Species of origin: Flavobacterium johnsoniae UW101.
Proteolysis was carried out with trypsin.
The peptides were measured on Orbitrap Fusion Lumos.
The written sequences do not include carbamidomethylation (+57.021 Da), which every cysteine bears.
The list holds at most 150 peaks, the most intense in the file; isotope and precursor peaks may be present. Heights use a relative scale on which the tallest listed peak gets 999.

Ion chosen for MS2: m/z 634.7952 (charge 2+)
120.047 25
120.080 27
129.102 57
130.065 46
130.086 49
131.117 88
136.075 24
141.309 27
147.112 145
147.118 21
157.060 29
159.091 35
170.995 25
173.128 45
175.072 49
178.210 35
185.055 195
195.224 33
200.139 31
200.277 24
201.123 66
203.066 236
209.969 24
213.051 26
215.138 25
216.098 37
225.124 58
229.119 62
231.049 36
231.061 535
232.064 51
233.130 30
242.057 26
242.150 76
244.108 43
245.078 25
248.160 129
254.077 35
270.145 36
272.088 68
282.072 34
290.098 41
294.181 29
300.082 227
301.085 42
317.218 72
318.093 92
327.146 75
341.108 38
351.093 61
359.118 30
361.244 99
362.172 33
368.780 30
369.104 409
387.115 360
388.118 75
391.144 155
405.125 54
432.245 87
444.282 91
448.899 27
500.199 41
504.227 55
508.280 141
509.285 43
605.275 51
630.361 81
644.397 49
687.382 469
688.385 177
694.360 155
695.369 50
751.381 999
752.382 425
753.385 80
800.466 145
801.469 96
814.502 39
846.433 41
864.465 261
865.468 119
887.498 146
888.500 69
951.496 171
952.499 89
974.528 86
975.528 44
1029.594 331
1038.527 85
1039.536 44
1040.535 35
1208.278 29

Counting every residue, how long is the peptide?
11 residues long.

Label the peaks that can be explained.
147.112 [y1 +K]; 248.160 [y2 +T]; 361.244 [y3 +I]; 508.280 [y4 +M[+15.9949]]; 694.360 [y5 +W]; 751.381 [y6 +G]; 864.465 [y7 +I]; 951.496 [y8 +S]; 1038.527 [y9 +S]; 231.061 [b2 +DD]; 318.093 [b3 +S]; 405.125 [b4 +S]; 129.102 [y1-H2O]; 130.086 [y1-NH3]; 444.282 [y4-CH4SO]; 630.361 [y5-CH4SO]; 687.382 [y6-CH4SO]; 800.466 [y7-CH4SO]; 887.498 [y8-CH4SO]; 974.528 [y9-CH4SO]; 213.051 [b2-H2O]; 300.082 [b3-H2O]; 387.115 [b4-H2O]; 500.199 [b5-H2O]; 203.066 [a2]; 290.098 [a3]; 157.060 [internal SS-H2O]; 173.128 [internal SI-CO]; 175.072 [internal SS]; 201.123 [internal SI]; 215.138 [internal IT]; 244.108 [internal GW]; 362.172 [internal M[+15.9949]IT]; 391.144 [internal GWM[+15.9949]]; 504.227 [internal IGWM[+15.9949]]; 159.091 [imm. W]; 232.064 [b2 iso1]; 301.085 [b3-H2O iso1]; 388.118 [b4-H2O iso1]; 509.285 [y4 iso1]; 688.385 [y6-CH4SO iso1]; 695.369 [y5 iso1]; 752.382 [y6 iso1]; 753.385 [y6 iso2]; 801.469 [y7-CH4SO iso1]; 865.468 [y7 iso1]; 888.500 [y8-CH4SO iso1]; 952.499 [y8 iso1]; 975.528 [y9-CH4SO iso1]; 1039.536 [y9 iso1]; 1040.535 [y9 iso2]

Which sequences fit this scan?
- DDSSIGWM[+15.9949]ITK | high